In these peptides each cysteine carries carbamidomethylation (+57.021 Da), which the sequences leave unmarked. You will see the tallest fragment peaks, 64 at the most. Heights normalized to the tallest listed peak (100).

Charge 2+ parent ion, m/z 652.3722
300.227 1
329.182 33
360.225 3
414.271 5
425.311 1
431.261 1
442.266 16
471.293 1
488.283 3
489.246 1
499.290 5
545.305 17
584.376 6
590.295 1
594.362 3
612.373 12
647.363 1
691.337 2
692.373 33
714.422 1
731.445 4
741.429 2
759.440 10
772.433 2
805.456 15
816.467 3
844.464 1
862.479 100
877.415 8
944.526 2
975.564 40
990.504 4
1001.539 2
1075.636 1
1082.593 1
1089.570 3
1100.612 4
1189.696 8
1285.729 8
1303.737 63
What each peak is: 360.225 (y4+); 431.261 (y5+ +A); 488.283 (y6+ +G); 545.305 (y7+ +G); 692.373 (y8+ +F); 805.456 (y9+ +L); 862.479 (y10+ +G); 975.564 (y11+ +I); 1189.696 (y12+ +K[hydroxyisobutyryl]); 329.182 (b3+ +GGK[hydroxyisobutyryl]); 442.266 (b4+ +I); 499.290 (b5+ +G); 612.373 (b6+ +L); 759.440 (b7+ +F); 816.467 (b8+ +G); 944.526 (b10+ +GA); 1001.539 (b11+ +G); 1100.612 (b12+ +V); 594.362 (b6-H2O+); 741.429 (b7-H2O+); 1082.593 (b12-H2O+); 414.271 (a4+); 471.293 (a5+); 584.376 (a6+); 731.445 (a7+); 1303.737 (precursor+)
Rank 1: GGK[hydroxyisobutyryl]IGLFGGAGVGK (confidence 0.90)
Theoretical neutral mass: 1302.7296 Da
Cleavages seen: 11 of 13
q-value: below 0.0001
Protein match: ATP synthase F(1) complex catalytic subunit beta, mitochondrial (Atp5f1b, P56480)
Residues: 199-212
Protein's organism: Mus musculus
Neutral mass: 1302.730 Da

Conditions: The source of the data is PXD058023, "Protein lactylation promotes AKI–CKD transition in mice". In terms of species, the sample is from Mus musculus. Conditions of this sample: material: kidney. Protein cleavage by trypsin. Run on timsTOF Pro. Charge deconvolution was applied to those fragments whose charge was readable.